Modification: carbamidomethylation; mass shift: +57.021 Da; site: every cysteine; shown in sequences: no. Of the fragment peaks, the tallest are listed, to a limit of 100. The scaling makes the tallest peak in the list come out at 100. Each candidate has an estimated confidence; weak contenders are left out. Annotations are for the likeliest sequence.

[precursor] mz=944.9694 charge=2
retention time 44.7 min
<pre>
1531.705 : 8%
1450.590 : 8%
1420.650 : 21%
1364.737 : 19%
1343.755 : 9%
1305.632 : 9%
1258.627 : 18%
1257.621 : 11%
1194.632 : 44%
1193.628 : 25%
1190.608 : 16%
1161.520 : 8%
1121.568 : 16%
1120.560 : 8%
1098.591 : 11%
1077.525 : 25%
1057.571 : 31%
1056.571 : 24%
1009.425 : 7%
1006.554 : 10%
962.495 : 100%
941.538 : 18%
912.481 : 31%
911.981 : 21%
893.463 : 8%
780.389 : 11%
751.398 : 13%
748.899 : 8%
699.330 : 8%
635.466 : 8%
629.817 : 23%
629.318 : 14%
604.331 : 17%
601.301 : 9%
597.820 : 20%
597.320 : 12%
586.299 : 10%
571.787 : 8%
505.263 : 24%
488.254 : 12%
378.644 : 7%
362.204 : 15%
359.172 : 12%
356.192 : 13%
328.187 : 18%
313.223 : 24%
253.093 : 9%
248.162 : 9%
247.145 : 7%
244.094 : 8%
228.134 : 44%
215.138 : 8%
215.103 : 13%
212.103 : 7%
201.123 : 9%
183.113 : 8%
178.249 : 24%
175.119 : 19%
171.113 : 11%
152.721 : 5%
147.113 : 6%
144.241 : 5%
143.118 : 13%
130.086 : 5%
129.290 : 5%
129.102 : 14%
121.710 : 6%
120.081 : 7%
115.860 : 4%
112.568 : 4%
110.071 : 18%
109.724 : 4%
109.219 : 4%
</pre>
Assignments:
* 147.113 = y1
* 248.162 = y2
* 362.204 = y3
* 505.263 = y4
* 604.331 = y5
* 751.398 = y6
* 962.495 = y8
* 1077.525 = y9
* 1190.608 = y10
* 1305.632 = y11
* 1420.650 = y12
* 171.113 = b2
* 228.134 = b3
* 699.330 = b7
* 129.102 = y1-H2O
* 130.086 = y1-NH3
* 1531.705 = y13-NH3
* 143.118 = a2
* 356.192 = internal GGLQ
* 359.172 = internal PNF
* 601.301 = internal PNFVE[+14.0157]
* 120.081 = Imm-F
Peptide matches:
1) IGGLQDDIDPNFVE[+14.0157]NTK (90%)
Calculated mass: 1887.9214 Da; Error: +1.5 ppm; Matched intensity: 38%; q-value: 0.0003; Observed mass: 1887.924 Da; Residues the ladder does not order: I1-G2, L4-Q5, P10-N11

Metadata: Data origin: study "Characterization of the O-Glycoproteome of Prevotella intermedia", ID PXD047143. The specimen is from Prevotella intermedia ATCC 25611 = DSM 20706. The sample: strain: ATCC 25611. Enzymatic digestion was performed using trypsin. MS/MS acquired on Orbitrap Fusion Lumos.